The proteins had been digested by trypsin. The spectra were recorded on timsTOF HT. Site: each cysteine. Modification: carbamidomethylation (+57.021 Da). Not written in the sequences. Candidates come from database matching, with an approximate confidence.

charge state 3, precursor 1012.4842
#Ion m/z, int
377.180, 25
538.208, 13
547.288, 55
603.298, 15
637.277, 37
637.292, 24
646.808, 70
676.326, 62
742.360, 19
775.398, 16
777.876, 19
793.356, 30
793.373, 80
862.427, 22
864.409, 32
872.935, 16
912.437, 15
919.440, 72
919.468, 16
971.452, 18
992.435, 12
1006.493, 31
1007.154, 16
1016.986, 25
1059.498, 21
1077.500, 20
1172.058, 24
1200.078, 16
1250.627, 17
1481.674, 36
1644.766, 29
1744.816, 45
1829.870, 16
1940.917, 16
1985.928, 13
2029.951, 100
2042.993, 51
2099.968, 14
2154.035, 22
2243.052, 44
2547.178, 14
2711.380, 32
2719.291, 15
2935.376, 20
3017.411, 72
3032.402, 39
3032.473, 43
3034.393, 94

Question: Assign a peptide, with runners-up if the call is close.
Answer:
* EASSYVGVAEGFGNIYVSQASGSVEGLDSR (high, 99%)

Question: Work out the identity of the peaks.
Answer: 377.18 is y3, 538.21 is b5, 547.29 is y5, 603.30 is y12++, 637.28 is b6, 646.81 is y13++, 676.33 is y6, 775.40 is y7, 777.88 is y15++, 793.37 is b8, 862.43 is y8, 864.41 is b9, 919.44 is y9, 1006.49 is y10, 1059.50 is y11-H2O, 1077.50 is y11, 1200.08 is y24++, 1481.67 is b15, 1644.77 is b16, 1940.92 is b19-H2O, 1985.93 is y19, 2029.95 is b20, 2042.99 is y20, 2099.97 is b21-NH3, 2154.04 is y21-H2O, 2243.05 is y22

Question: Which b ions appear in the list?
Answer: b5, b6, b8, b9, b15, b16 and b20.

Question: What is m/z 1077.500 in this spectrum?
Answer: The peak at m/z 1077.500 is y11: the last 11 residues (ASGSVEGLDSR), charge 1+.

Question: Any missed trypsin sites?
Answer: No, none.